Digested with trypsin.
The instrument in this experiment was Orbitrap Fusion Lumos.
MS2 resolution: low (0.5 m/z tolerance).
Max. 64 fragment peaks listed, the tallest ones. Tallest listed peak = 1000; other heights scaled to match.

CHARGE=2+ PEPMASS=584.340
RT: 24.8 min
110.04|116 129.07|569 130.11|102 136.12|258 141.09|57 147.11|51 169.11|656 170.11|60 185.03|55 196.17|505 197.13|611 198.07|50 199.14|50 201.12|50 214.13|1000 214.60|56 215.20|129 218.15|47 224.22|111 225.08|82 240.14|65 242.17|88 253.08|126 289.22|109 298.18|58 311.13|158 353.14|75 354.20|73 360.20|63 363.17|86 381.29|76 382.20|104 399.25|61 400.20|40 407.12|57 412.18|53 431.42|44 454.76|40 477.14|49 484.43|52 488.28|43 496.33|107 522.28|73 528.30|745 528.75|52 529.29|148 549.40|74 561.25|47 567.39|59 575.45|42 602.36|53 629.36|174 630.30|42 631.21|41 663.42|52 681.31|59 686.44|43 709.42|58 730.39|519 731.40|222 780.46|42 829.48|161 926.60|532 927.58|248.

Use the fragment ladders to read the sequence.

A neutral mass of 1166.665 Da follows from the precursor at m/z 584.340 with charge 2+.

The y ions, taken from the C-terminus, build up from water plus a proton (19.018):
y1 147.11: +128.09 = K/Q
y2 218.15: +71.04 = A
y3 289.22: +71.07 = A
y4 360.20: +70.98 = A
y6 528.30: +168.10 = a mass that would fit A + P
y7 629.36: +101.06 = T
y8 730.39: +101.03 = T
y9 829.48: +99.09 = V
y10 926.60: +97.12 = P
From: last y ion; to: whole peptide (MH+); difference: 241.07 = a mass that would fit K/Q + L/I

Putting the steps together: [241.07 Da]PVTT[168.10 Da]AAA(K/Q). This is not a full sequence.

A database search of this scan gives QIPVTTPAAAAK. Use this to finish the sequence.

241.07 = QI (calculated 241.143)
168.10 = PA (calculated 168.090)
Total: 1166.666 Da calculated, 1166.665 Da from the precursor.

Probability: 0.99
Fragment annotation:
m/z 147.11: y(1) +K
m/z 218.15: y(2) +A
m/z 289.22: y(3) +A
m/z 360.20: y(4) +A
m/z 528.30: y(6) +PA
m/z 629.36: y(7) +T
m/z 730.39: y(8) +T
m/z 829.48: y(9) +V
m/z 926.60: y(10) +P
m/z 242.17: b(2) +QI
m/z 129.07: y(1)-H2O
m/z 201.12: y(2)-NH3
m/z 224.22: b(2)-H2O
m/z 522.28: b(5)-NH3
m/z 214.13: a(2)
m/z 311.13: a(3)
m/z 709.42: a(7)
m/z 780.46: a(8)
m/z 575.45: parent-H2O++
m/z 630.30: y(7) iso1
m/z 731.40: y(8) iso1
m/z 927.58: y(10) iso1